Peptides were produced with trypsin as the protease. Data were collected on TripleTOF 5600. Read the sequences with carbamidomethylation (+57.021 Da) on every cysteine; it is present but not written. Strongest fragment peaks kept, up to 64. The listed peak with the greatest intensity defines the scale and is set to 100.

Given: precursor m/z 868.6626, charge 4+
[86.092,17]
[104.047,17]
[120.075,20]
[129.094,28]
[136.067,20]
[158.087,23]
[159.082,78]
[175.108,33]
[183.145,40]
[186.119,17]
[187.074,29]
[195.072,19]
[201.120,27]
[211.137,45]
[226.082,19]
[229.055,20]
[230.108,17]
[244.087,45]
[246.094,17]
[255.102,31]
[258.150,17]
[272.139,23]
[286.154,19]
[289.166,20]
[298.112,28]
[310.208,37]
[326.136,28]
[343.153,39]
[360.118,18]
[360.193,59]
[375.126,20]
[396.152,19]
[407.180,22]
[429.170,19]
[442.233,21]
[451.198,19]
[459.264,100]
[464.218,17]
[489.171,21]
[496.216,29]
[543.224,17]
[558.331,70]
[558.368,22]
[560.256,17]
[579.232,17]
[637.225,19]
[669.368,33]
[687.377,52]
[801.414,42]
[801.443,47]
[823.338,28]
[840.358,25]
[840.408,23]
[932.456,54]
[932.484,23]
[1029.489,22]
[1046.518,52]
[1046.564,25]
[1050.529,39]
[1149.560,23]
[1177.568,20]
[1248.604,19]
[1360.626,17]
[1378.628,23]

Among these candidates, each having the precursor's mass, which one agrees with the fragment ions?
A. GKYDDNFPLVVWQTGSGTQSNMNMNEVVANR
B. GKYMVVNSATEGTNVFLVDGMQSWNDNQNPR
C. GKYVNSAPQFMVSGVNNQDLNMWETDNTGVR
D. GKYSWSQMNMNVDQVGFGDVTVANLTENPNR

Choose A, GKYDDNFPLVVWQTGSGTQSNMNMNEVVANR. Number of matched b and y ions: 15 for A, 0 for B, 1 for C and 1 for D.

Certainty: confident, 99%
Assignments: 289.17 is y_2; 360.19 is y_3; 459.26 is y_4; 558.33 is y_5; 687.38 is y_6; 801.41 is y_7; 932.46 is y_8; 1046.52 is y_9; 1177.57 is y_10; 1378.63 is y_12; 464.22 is b_4; 579.23 is b_5; 840.36 is b_7; 1149.56 is b_10; 1248.60 is b_11; 272.14 is y_2-NH3; 442.23 is y_4-NH3; 669.37 is y_6-H2O; 1029.49 is y_9-NH3; 1360.63 is y_12-H2O; 823.34 is b_7-NH3; 489.17 is internal-NMNE